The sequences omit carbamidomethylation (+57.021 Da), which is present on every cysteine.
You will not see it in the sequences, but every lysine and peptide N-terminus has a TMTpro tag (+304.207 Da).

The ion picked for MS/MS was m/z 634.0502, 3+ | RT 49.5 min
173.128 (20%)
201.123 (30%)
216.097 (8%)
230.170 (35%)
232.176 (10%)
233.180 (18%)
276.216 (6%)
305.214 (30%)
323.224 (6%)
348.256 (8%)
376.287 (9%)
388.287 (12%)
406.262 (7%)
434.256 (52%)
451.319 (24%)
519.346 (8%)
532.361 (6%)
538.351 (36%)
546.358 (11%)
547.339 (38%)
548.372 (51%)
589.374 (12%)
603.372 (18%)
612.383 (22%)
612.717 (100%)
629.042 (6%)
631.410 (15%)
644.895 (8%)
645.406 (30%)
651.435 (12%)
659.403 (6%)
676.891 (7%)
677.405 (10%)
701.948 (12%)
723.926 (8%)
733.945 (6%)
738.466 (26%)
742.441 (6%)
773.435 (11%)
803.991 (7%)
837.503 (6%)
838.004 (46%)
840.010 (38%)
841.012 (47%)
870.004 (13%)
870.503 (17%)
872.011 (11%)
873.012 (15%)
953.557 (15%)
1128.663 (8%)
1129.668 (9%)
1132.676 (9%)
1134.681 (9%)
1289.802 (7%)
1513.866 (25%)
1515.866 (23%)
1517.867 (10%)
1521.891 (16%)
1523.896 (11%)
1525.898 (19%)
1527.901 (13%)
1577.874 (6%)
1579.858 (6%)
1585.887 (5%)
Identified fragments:
- 451.32: y1
- 548.37: y2
- 677.41: y6^2+
- 733.95: y7^2+
- 434.26: b1
- 547.34: b2
- 773.44: b4
- 603.37: b5^2+
- 676.89: b6^2+
- 631.41: y3-64
- 1289.80: y6-64
- 645.41: y6-64^2+
- 701.95: y7-64^2+
- 406.26: a1
- 519.35: a2
- 612.72: precursor-64^3+
- 659.40: int. PEK
- 305.21: cleaved tag
Candidates, best first:
* ELPEKM[Oxidation]PK (prob. 0.99)
Mods: oxidation on M6 | Monoisotopic mass: 1899.1321 Da | Intensity explained: 38% | Cleavages seen: 6 of 7 | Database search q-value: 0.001 | Protein's organism: Homo sapiens

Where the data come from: Biological source: Homo sapiens. Digestion was done with trypsin. Fragmentation was carried out by HCD, with Orbitrap Exploris 480 as the instrument.